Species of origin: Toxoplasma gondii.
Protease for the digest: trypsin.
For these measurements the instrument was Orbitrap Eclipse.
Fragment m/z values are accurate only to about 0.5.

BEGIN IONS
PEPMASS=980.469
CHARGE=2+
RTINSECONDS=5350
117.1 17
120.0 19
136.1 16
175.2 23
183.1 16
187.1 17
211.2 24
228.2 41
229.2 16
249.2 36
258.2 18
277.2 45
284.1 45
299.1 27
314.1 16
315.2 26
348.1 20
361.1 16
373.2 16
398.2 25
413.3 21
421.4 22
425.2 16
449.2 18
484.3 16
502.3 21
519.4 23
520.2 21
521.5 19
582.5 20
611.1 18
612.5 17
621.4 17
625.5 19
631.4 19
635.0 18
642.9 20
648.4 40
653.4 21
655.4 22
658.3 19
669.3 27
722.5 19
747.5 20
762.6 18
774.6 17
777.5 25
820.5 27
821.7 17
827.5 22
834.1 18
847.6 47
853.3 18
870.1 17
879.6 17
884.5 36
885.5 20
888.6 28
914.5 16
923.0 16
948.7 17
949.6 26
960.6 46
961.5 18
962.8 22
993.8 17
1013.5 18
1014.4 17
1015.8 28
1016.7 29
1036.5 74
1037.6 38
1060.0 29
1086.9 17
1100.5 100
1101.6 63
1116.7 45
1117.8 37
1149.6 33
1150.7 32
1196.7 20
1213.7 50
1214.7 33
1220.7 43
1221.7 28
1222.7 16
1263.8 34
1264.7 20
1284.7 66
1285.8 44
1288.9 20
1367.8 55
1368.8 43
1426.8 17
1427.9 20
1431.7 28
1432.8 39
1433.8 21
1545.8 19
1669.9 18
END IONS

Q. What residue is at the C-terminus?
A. R = arginine.

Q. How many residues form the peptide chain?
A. Number of residues: 17.

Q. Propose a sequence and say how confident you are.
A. VQSTLFAISEGGDM(+15.99)FWR
Confidence in the match: confident

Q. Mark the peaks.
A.
175.2 y1
361.1 y2
655.4 y4
827.5 y6
884.5 y7
1013.5 y8
1100.5 y9
1213.7 y10
1284.7 y11
642.9 y11^2
1431.7 y12
228.2 b2
315.2 b3
747.5 b7
211.2 b2-NH3
398.2 b4-H2O
658.3 b6-H2O
1116.7 b11-NH3
648.4 a6
120.0 immonium F
885.5 y7 M+1
1101.6 y9 M+1
1117.8 b11-NH3 M+1
1214.7 y10 M+1
1285.8 y11 M+1

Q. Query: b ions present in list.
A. b2, b3 and b7.

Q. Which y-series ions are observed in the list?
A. y1, y2, y4, y6, y7, y8, y9, y10, y11 and y12.

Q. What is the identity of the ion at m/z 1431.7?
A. The signal at m/z 1431.7 corresponds to y12, namely the last 12 residues (FAISEGGDMFWR), charge 1+.

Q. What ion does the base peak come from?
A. The ion y9 gives the peak at m/z 1100.5; it corresponds to the last 9 residues (SEGGDMFWR), charge 1+.